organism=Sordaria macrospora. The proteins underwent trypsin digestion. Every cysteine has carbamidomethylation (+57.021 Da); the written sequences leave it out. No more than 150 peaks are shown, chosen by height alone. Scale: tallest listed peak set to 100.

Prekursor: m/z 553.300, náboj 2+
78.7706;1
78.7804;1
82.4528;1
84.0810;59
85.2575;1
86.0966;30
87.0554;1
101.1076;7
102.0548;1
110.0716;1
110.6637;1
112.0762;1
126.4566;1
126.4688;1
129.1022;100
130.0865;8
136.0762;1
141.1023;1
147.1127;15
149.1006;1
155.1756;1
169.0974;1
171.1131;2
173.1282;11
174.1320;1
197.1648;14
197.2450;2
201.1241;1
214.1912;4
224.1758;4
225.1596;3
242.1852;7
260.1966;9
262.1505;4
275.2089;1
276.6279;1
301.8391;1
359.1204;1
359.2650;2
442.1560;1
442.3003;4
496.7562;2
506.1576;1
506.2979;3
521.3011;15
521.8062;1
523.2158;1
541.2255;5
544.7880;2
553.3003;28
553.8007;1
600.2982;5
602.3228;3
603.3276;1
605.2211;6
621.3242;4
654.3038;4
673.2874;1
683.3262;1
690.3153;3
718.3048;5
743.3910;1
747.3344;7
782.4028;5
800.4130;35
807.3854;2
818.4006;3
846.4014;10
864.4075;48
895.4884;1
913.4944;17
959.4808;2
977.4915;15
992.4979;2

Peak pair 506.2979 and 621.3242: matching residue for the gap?
That is a gap of 115.0263, so it matches aspartate (D) (residue mass 115.0269).

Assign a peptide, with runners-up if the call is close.
KIGGEDM[Oxidation]VIK, 99%

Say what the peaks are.
y1 (147.1127), y2 (260.1966), y3 (359.2650), y4 (506.2979), y5 (621.3242), y7 (807.3854), y8 (864.4075), y9 (977.4915), b2 (242.1852), b6 (600.2982), b7 (747.3344), b8 (846.4014), b9 (959.4808), y1-H2O (129.1022), y1-NH3 (130.0865), y4-CH4SO (442.3003), y7-CH4SO (743.3910), y8-CH4SO (800.4130), y9-CH4SO (913.4944), b2-H2O (224.1758), b2-NH3 (225.1596), b8-CH4SO (782.4028), b9-CH4SO (895.4884), a1 (101.1076), a2 (214.1912), a8 (818.4006), precursor-CH4SO^2+ (521.3011), precursor-NH3^2+ (544.7880), precursor^2+ (553.3003), int(GGED) (359.1204), K-NH3 immonium (84.0810), L/I immonium (86.0966), E immonium (102.0548), precursor-CH4SO^2+ M+1 (521.8062), precursor^2+ M+1 (553.8007)

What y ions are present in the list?
y1, y2, y3, y4, y5, y7, y8 and y9.

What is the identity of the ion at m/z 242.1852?
It is b2 at m/z 242.1852: the first 2 residues (KI), charge 1+.

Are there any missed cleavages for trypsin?
Uncut after K1; total 1.

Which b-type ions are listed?
b2, b6, b7, b8 and b9.